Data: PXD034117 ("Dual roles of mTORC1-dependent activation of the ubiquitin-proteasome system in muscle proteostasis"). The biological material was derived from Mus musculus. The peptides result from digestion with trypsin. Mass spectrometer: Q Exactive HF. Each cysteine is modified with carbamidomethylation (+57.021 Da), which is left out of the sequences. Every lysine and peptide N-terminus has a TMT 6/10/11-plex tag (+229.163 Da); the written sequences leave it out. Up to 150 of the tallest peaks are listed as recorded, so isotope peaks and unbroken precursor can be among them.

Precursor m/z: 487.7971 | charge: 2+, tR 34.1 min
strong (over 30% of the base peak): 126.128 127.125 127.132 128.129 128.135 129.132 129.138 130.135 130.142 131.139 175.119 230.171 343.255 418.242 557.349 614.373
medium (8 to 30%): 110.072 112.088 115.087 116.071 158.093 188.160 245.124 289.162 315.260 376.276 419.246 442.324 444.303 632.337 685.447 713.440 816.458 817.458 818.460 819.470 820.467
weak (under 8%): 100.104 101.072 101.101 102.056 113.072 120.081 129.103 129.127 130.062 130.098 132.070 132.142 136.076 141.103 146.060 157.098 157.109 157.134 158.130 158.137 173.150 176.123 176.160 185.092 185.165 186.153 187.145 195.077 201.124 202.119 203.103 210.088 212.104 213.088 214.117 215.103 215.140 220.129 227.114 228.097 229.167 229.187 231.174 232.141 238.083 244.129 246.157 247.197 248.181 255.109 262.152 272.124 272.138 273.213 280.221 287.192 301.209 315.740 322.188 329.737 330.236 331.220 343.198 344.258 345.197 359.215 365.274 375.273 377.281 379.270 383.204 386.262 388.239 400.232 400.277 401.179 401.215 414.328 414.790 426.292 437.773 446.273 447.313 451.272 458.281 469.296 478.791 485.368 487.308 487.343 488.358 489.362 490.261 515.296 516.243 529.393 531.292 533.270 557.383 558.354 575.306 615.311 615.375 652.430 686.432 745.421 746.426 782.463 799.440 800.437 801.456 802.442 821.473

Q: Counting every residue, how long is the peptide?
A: It contains 7 residues.

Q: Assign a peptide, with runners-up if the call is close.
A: {"LVDGVSR": "very strong"}

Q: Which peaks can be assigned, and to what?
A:
- 112.09: imm(R-NH3)
- 126.13: tag reporter
- 127.13: tag reporter
- 127.13: tag reporter
- 128.13: tag reporter
- 128.14: tag reporter
- 129.10: int GV-CO
- 129.13: tag reporter
- 129.13: tag reporter
- 129.14: tag reporter
- 130.14: tag reporter
- 130.14: tag reporter
- 131.14: tag reporter
- 132.14: tag reporter isotope
- 157.10: int GV
- 157.11: y1-H2O
- 158.09: y1-NH3
- 175.12: y1
- 176.12: y1 isotope
- 215.10: int VD
- 230.17: tag ion
- 231.17: tag ion isotope
- 244.13: int GVS
- 245.12: y2-NH3
- 262.15: y2
- 272.12: int VDG
- 315.26: a1
- 343.26: b1
- 344.26: b1 isotope
- 400.23: y4-H2O
- 401.22: y4-NH3
- 414.33: a2
- 418.24: y4
- 419.25: y4 isotope
- 442.32: b2
- 478.79: precursor-H2O^2
- 516.24: y5-NH3
- 533.27: y5
- 557.35: b3
- 558.35: b3 isotope
- 614.37: b4
- 615.31: y6-NH3
- 615.38: b4 isotope
- 632.34: y6
- 685.45: a5
- 713.44: b5
- 782.46: b6-H2O

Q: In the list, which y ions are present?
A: y1, y2, y4, y5 and y6.